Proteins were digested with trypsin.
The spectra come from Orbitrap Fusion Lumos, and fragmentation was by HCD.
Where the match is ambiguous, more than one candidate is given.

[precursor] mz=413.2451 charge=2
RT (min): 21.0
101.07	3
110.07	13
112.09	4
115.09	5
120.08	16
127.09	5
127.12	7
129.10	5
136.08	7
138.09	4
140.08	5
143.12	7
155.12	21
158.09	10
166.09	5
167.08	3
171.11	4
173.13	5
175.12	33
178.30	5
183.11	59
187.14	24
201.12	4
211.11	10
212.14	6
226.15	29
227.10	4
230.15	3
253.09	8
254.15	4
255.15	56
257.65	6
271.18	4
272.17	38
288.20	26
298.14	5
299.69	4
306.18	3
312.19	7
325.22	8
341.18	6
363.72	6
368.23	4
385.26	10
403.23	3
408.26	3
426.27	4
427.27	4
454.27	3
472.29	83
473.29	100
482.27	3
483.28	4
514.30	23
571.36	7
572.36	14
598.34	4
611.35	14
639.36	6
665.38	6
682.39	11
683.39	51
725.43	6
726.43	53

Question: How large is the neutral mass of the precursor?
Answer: From (m/z − 1.00728) × 2 we get 824.476 Da.

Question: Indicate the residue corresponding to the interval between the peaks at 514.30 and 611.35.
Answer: The residue mass of proline (P) is 97.05, which matches the gap of 97.05.

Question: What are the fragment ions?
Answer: {"175.12": "y(1)", "288.20": "y(2)", "514.30": "y(4)", "257.65": "y(4)++", "611.35": "y(5)", "306.18": "y(5)++", "312.19": "b(3)", "158.09": "y(1)-NH3", "271.18": "y(2)-NH3", "187.14": "a(2)", "112.09": "immonium R-NH3"}

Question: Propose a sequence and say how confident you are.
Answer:
  TLPPELR - fairly high, 90%

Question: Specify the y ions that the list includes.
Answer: y1, y2, y4 and y5.

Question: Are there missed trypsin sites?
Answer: Count: 0.

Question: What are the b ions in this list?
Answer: b3.

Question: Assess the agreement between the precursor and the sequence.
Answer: Calculation gives m/z 413.2451, hence an error of +0.1 ppm.